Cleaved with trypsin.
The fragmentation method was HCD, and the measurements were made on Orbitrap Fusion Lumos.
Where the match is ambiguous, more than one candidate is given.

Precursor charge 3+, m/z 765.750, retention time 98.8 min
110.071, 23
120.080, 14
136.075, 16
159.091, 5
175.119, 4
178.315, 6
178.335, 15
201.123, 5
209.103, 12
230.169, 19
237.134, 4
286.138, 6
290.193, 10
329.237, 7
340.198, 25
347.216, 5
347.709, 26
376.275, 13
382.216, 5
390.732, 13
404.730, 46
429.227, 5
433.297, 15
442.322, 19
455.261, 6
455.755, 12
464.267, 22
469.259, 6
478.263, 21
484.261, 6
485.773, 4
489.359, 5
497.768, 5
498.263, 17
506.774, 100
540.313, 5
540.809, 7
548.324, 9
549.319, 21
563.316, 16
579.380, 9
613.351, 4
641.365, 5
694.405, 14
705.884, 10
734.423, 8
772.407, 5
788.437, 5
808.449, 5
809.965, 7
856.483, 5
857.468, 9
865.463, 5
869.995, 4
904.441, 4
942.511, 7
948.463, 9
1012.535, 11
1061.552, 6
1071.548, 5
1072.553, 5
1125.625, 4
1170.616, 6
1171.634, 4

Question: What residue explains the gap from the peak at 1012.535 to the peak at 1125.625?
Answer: For a gap of 113.090, the match is leucine or isoleucine (L/I), with residue mass 113.084.

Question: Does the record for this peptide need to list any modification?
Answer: Yes, the peptide carries a TMT 6/10/11-plex tag on the N-terminus.

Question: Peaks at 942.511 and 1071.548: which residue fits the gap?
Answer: For a gap of 129.037, the match is glutamate (E), with residue mass 129.043.

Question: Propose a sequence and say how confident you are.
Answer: [TMT6plex]-VIHDNFGIVEGLMTTVHAI
How sure: confident

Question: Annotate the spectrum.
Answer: y3 at 340.198, y5 at 540.313, y6 at 641.365, y7 at 772.407, y9 at 942.511, y10 at 1071.548, y11 at 1170.616, b1 at 329.237, b2 at 442.322, b3 at 579.380, b3++ at 290.193, b4 at 694.405, b4++ at 347.709, b5 at 808.449, b5++ at 404.730, b6++ at 478.263, b7 at 1012.535, b7++ at 506.774, b8 at 1125.625, b8++ at 563.316, b11++ at 705.884, b6-H2O++ at 469.259, b7-H2O++ at 497.768, b7-NH3++ at 498.263, TV internal at 201.123, HA internal at 209.103, VH internal at 237.134, VEG internal at 286.138, imm. H at 110.071, imm. F at 120.080, cleaved tag at 230.169, y10 iso1 at 1072.553

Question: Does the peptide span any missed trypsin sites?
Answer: No site was missed.

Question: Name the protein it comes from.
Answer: Glyceraldehyde-3-phosphate dehydrogenase (GAPDH, P04406), residues 163 to 181.

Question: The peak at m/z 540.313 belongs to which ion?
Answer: Identity of m/z 540.313: y5 - the last 5 residues (TVHAI), charge 1+.